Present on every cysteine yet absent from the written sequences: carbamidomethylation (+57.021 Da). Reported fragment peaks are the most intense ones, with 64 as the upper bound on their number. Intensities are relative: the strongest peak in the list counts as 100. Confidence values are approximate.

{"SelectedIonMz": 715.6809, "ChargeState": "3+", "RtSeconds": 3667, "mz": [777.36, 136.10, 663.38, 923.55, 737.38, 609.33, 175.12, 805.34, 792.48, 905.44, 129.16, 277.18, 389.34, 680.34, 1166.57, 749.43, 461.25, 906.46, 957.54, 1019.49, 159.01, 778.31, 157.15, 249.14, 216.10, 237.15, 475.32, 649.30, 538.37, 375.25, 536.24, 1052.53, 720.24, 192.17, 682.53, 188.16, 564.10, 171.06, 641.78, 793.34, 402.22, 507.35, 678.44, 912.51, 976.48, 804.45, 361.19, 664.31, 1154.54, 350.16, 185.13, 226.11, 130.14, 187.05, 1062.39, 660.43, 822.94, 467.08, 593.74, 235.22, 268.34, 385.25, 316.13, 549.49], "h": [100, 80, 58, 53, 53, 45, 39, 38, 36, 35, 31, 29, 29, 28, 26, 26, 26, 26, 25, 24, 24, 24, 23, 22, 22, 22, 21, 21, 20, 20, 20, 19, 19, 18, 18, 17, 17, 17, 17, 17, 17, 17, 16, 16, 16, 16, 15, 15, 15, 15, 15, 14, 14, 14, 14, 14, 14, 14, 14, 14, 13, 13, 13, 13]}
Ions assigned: 175.12 is y1; 536.24 is y4; 680.34 is y6; 777.36 is y7; 389.34 is y7^2+; 906.46 is y8; 1019.49 is y9; 749.43 is y13^2+; 507.35 is b9^2+; 564.10 is b10^2+; 805.34 is b15^2+; 157.15 is y1-H2O; 187.05 is b2-H2O; 316.13 is b3-NH3; 402.22 is b4-H2O; 136.10 is Y immonium; 778.31 is y7 isotope
Hits:
#1 M(ox)GQSDIHVELLEPGSPTYR	90%
Monoisotopic mass: 2144.0208 Da | Precursor error: +0.0 ppm | Intensity explained: 34% | Protein: L-threonine dehydratase (ilvA, I7FDH8) | Residues: 409-427 | Organism: Mycolicibacterium smegmatis | Measured neutral mass: 2144.021 Da

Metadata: The sample under study is from Mycolicibacterium smegmatis. Whole-cell proteomics of Mycobacterium smegmatis wild type and a nagA deletion mutant grown in 7H9 medium to mid-exponential phase. The study asks how loss of the GlcNAc-6-P deacetylase NagA changes cell wall related protein abundance. The digesting enzyme was trypsin. These spectra were measured on Orbitrap Fusion. Expect fragment mass errors of up to 0.5 m/z.